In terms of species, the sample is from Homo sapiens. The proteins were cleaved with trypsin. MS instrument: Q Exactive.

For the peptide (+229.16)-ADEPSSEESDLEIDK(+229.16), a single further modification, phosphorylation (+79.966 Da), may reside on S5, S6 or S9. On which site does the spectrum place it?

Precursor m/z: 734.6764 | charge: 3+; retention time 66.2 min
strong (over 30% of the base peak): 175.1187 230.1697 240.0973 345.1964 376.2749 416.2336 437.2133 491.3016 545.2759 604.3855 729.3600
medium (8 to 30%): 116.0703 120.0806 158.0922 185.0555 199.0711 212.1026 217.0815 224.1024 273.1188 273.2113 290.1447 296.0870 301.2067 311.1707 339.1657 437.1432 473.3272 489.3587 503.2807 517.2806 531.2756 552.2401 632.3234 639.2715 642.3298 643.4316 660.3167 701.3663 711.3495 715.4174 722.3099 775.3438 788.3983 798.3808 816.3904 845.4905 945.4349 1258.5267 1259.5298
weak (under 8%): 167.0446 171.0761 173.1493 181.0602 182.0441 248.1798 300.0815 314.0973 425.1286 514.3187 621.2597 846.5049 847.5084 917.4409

site: S9 | peptide: (+229.16)-ADEPSSEES(+79.97)DLEIDK(+229.16). Take b6 at 816.3904 and b7 at 945.4349: this evidence fits S9 and not S6. Modification at S9 explains b5 at 729.3600, b6 at 816.3904 and b7 at 945.4349; modification at S5 does not.

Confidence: firm
Peak assignments: 199.0711: internal SE-H2O, 217.0815: internal SE, 230.1697: cleaved tag, 273.2113: a1, 301.2067: b1, 376.2749: y1, 416.2336: b2, 491.3016: y2, 517.2806: a3, 545.2759: b3, 604.3855: y3, 642.3298: b4, 701.3663: a5, 711.3495: b5-H2O, 715.4174: y4-H2O, 729.3600: b5, 788.3983: a6, 798.3808: b6-H2O, 816.3904: b6, 846.5049: y5, 847.5084: y5 M+1, 917.4409: a7, 945.4349: b7, 1258.5267: b10-H3PO4, 1259.5298: b10-H3PO4 M+1